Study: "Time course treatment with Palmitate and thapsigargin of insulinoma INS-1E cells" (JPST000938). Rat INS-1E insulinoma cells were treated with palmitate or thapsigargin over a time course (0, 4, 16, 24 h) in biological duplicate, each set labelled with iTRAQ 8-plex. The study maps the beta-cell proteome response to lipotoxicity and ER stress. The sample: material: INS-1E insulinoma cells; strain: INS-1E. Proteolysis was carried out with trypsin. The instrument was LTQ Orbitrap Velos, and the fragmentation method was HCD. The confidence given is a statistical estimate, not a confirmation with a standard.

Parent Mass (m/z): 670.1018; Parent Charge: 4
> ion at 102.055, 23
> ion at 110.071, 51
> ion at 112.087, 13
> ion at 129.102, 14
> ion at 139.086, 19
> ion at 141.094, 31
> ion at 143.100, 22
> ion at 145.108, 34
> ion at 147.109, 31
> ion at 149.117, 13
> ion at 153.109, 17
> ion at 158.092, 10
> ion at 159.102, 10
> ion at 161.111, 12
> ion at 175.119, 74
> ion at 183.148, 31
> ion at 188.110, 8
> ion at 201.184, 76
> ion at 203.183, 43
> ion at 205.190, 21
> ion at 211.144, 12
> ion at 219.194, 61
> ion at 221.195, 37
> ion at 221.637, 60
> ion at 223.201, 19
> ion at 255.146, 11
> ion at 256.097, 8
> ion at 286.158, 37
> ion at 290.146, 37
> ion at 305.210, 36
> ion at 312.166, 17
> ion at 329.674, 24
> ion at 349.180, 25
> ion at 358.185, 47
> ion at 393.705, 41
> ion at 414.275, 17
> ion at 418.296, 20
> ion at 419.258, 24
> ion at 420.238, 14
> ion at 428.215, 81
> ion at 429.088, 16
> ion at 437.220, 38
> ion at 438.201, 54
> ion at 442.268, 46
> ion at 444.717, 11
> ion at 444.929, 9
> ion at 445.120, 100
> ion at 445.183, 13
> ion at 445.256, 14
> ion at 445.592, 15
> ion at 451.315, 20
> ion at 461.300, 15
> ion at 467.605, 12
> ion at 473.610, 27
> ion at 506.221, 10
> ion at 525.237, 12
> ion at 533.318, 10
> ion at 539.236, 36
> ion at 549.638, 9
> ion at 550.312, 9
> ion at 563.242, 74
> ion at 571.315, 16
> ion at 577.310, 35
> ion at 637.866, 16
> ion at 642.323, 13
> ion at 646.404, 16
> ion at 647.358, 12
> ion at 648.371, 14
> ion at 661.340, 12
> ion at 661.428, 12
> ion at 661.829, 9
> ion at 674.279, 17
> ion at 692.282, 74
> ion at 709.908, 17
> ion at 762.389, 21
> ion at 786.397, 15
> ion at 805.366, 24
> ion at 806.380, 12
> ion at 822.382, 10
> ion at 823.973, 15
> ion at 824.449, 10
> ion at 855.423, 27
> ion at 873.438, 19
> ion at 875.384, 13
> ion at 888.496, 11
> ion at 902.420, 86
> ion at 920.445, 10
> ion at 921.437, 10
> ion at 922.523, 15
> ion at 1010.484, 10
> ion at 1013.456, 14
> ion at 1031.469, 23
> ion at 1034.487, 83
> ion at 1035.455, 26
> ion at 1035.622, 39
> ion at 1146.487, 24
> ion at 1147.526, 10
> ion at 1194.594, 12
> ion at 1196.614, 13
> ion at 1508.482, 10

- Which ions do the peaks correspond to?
  902.420 y8, 428.215 b6-H2O^2, 175.119 y1, 692.282 y6, 563.242 y5, 221.637 b1^2, 110.071 immonium H, 358.185 b4^2, 442.268 b1, 393.705 b5^2, 437.220 b6^2, 286.158 b2^2, 290.146 y2, 305.210 cleaved tag, 183.148 PL-CO internal, 855.423 b6-H2O, 473.610 b8^3, 349.180 b4-H2O^2, 805.366 y7, 1146.487 y10, 329.674 b3^2, 102.055 immonium E, 1031.469 y9, 873.438 b6, 414.275 a1, 709.908 b8^2, 674.279 y6-H2O, 571.315 b2, 786.397 b5, 823.973 b10^2, 1013.456 y9-H2O, 112.087 immonium R-NH3, 806.380 y7 13C, 1194.594 b17^2, 211.144 PL internal, 888.496 b11^2, 506.221 y4, 158.092 y1-NH3, 549.638 b10^3

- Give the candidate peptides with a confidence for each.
  [+304.2054]-HESGASIK[+304.2054]IDEPLEGSEDR (confidence 0.99)

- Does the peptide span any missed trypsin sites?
  Number missed: 1, directly after K8.

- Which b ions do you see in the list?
  b1, b2, b3, b4, b5, b6, b8, b10, b11 and b17.

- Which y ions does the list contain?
  y1, y2, y4, y5, y6, y7, y8, y9 and y10.